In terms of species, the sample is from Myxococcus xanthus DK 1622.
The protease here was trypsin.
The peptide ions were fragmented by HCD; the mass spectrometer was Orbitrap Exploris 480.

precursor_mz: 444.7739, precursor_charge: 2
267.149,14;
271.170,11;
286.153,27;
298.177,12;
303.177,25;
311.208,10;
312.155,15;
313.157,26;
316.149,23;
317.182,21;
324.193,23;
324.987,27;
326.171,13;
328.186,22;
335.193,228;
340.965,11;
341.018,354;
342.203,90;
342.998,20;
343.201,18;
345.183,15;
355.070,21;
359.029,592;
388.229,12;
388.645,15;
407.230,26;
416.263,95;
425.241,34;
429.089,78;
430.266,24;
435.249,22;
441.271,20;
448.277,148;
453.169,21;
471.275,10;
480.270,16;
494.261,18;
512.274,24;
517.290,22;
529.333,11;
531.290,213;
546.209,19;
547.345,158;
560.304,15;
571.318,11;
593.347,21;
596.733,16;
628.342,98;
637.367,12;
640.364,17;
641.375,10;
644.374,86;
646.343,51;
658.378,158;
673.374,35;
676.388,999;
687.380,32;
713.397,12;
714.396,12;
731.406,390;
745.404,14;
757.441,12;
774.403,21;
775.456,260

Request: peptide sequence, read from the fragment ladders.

The precursor at m/z 444.7739, charge 2+, has a neutral mass of 887.533 Da.

We read the y series from the C-terminus, starting from water plus a proton (19.018):
y 335.193: +316.175 = residues not identified by this step
y 448.277: +113.084 = L/I
y 547.345: +99.068 = V
y 676.388: +129.043 = E
y 775.456: +99.068 = V
Subtract the last y ion from the whole peptide (MH+): 113.08 = L/I

Reading the b ions from the N-terminus, with a proton (1.007) as the start:
b 342.203: +341.196 = residues not identified by this step
b 441.271: +99.068 = V

That gives LVEVL<gap 316.175>; these steps do not settle the rest. L stands for leucine or isoleucine, which have the same mass.

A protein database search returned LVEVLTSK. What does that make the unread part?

316.175: TSK, 316.175 by calculation
Whole peptide: calculated 887.533 Da, measured 887.533.

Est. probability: 0.99
Fragment assignments: y3 335.193, y4 448.277, y5 547.345, y6 676.388, y7 775.456, y7++ 388.229, b3 342.203, b4 441.271, y3-H2O 317.182, y4-H2O 430.266, y5-H2O 529.333, y6-H2O 658.378, y7-H2O 757.441, b3-H2O 324.193, internal-VEV 328.186